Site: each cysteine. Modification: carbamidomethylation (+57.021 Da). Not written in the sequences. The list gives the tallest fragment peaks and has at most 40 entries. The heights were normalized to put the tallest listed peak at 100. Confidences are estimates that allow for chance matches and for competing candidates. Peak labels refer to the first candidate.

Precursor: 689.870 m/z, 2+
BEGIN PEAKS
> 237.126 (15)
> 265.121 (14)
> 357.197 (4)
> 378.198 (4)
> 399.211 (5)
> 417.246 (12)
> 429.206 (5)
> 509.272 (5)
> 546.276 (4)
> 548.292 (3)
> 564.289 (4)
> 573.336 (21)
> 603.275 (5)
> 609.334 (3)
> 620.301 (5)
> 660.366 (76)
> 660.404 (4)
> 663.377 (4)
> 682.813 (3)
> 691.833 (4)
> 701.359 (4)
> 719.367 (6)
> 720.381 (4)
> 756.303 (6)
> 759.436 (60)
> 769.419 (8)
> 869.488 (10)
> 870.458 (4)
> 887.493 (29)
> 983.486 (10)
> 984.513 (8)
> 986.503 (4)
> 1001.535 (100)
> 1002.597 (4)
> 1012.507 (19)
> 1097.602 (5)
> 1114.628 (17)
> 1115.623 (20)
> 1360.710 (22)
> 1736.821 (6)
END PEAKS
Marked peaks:
m/z 417.246: y(3)
m/z 573.336: y(5)
m/z 660.366: y(6)
m/z 759.436: y(7)
m/z 887.493: y(8)
m/z 1001.535: y(9)
m/z 1114.628: y(10)
m/z 265.121: b(2)
m/z 378.198: b(3)
m/z 620.301: b(5)
m/z 719.367: b(6)
m/z 869.488: y(8)-H2O
m/z 870.458: y(8)-NH3
m/z 984.513: y(9)-NH3
m/z 1097.602: y(10)-NH3
m/z 603.275: b(5)-NH3
m/z 701.359: b(6)-H2O
m/z 237.126: a(2)
m/z 429.206: int(NQVS)
m/z 1115.623: y(10) 13C
Putative IDs:
  TYINQVSGVIER, probability 99%
Molecular formula: C60H99N17O20; Theoretical neutral mass: 1377.7252 Da; Explained intensity: 77%; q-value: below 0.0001; Protein match: C-type lectin domain-containing protein (LOC116046600, A0A8C9Z632); Protein positions: 132-143; Neutral mass: 1377.725 Da; Residues the ladder does not order: T1-Y2, G8-V9, I10-R12

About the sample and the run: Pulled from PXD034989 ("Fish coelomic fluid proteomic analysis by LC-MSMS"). Proteolytic enzyme: trypsin. Data acquired on timsTOF Pro.